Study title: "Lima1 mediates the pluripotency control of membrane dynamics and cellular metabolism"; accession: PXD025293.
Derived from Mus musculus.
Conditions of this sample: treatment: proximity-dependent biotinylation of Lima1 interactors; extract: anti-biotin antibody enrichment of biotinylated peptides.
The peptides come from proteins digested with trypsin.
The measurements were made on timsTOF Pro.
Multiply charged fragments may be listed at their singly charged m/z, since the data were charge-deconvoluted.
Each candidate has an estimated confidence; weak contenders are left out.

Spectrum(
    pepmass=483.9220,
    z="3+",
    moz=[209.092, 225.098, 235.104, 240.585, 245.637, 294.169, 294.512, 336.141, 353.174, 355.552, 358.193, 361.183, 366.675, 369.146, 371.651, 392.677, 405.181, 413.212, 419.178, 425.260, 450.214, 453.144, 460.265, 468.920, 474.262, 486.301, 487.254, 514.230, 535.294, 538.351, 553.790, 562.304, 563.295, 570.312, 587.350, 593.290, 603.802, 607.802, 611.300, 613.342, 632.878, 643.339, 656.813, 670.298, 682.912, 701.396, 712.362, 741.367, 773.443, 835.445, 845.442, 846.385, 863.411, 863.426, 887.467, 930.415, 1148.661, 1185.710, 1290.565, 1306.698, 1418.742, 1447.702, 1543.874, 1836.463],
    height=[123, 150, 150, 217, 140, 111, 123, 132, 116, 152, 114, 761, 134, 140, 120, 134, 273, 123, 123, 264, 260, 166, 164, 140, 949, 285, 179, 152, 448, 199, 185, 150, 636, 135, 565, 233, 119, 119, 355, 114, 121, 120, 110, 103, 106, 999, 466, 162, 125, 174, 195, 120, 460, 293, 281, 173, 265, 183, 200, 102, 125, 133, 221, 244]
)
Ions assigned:
y3 361.18
y4 474.26
y5 587.35
y6 701.40
y7 887.47
b4 450.21
b5 563.30
b7 863.41
b2-NH3 209.09
b6-NH3++ 366.68
b7-NH3 846.39
Putative IDs:
  PQSHLWNLLGER [99%]
Elemental formula: C65H100N20O18
Error: -5.7 ppm
Explained intensity: 36%
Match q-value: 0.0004
From protein: Mitochondrial intermediate peptidase (Mipep, A6H611)
Organism: Mus musculus
Order taken from the database: P1-H4, G10-R12